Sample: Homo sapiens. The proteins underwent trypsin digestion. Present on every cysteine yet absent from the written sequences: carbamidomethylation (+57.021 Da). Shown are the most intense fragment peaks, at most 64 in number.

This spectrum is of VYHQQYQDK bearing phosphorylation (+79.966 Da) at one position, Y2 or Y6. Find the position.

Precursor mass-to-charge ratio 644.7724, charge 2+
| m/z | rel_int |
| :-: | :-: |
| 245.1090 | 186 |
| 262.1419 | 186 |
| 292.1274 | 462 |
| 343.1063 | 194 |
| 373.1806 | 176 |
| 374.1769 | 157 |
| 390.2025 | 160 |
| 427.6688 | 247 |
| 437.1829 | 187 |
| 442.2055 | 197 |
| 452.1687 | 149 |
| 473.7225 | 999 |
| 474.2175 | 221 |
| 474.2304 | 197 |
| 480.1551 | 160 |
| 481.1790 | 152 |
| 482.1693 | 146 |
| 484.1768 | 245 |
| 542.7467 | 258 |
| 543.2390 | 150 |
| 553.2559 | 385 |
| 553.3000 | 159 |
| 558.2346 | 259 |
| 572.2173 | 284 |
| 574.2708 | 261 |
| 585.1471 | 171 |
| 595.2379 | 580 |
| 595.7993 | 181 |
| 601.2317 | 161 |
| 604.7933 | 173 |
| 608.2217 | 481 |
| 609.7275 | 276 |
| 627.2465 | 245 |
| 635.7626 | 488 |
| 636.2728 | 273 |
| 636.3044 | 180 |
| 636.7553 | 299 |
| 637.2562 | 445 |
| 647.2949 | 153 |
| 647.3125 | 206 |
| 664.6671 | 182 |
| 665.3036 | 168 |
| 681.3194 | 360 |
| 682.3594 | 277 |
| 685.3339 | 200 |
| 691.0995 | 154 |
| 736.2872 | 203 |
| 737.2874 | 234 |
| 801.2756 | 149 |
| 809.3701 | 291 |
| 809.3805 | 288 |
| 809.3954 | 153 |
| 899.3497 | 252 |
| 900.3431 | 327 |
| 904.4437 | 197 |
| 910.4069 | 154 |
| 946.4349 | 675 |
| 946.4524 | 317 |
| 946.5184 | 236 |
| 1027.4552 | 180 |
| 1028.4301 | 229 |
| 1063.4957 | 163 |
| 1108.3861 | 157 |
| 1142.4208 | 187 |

The modification resides on Y2; written in full, VY(+79.97)HQQYQDK. Ion(s) y(7)++ at 473.7225, b(4) at 608.2217 and y(7) at 946.4349: match for Y2, no match for Y6.

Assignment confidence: very high
Peak identities:
y(2)-NH3 245.1090
y(2) 262.1419
b(2) 343.1063
y(3) 390.2025
a(3) 452.1687
y(7)++ 473.7225
b(3) 480.1551
y(4) 553.2559
y(8)++ 595.2379
b(4) 608.2217
p-H2O++ 635.7626
y(5) 681.3194
b(5) 736.2872
y(6) 809.3805
b(6) 899.3497
y(7) 946.4349
b(8) 1142.4208